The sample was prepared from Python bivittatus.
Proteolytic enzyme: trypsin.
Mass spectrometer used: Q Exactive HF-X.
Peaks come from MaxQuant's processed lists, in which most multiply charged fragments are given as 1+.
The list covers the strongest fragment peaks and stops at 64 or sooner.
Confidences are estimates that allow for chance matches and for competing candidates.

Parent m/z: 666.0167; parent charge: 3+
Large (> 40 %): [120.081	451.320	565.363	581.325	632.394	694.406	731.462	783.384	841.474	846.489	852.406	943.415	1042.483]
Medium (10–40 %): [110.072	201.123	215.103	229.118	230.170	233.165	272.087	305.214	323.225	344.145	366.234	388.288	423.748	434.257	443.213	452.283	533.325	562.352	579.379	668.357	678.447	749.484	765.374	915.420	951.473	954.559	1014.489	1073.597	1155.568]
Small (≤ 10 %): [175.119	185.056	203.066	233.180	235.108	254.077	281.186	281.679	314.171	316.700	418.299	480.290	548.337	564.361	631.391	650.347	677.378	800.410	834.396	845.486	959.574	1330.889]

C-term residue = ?
That is lysine (K).

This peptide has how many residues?
11 residues in total.

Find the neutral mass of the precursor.
1995.028 Da, obtained as 3 × (m/z − 1.00728).

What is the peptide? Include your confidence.
(tmtpro)-FESDC(cam)VLFDQK(tmtpro)
Posterior probability: 0.99

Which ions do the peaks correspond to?
120.081 [immonium F], 185.056 [int(SD-18)], 203.066 [int(SD)], 281.679 [y2-17^2], 305.214 [intact tag], 451.320 [y1], 452.283 [b1], 562.352 [y2-17], 579.379 [y2], 581.325 [b2], 650.347 [b3-18], 668.357 [b3], 677.378 [y3-17], 694.406 [y3], 765.374 [b4-18], 783.384 [b4], 841.474 [y4], 915.420 [a5], 943.415 [b5], 954.559 [y5], 1014.489 [a6], 1042.483 [b6], 1155.568 [b7]